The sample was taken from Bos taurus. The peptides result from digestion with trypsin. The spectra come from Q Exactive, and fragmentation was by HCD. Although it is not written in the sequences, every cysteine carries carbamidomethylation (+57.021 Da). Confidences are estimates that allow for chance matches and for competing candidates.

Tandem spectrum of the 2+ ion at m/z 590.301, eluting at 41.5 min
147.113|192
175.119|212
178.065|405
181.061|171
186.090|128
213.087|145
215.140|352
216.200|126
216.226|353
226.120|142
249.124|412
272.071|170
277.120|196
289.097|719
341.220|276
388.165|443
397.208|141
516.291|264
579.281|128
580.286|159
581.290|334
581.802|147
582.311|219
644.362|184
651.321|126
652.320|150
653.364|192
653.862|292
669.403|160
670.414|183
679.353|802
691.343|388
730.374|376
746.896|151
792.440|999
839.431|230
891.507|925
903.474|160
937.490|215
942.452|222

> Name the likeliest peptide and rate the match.
CQVIYNGGIR (very strong)

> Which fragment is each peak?
mz,ion
175.119,y(1)
272.071,b(2)-NH3
289.097,b(2)
341.220,int(QVI)
388.165,b(3)
516.291,y(5)
581.290,parent-H2O(2+)
679.353,y(6)
792.440,y(7)
891.507,y(8)

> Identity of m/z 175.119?
For m/z 175.119, the assignment is y(1): the last residue (R), charge 1+.

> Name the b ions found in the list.
b2 and b3.

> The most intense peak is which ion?
m/z 792.440: y(7), the last 7 residues (IYNGGIR), charge 1+.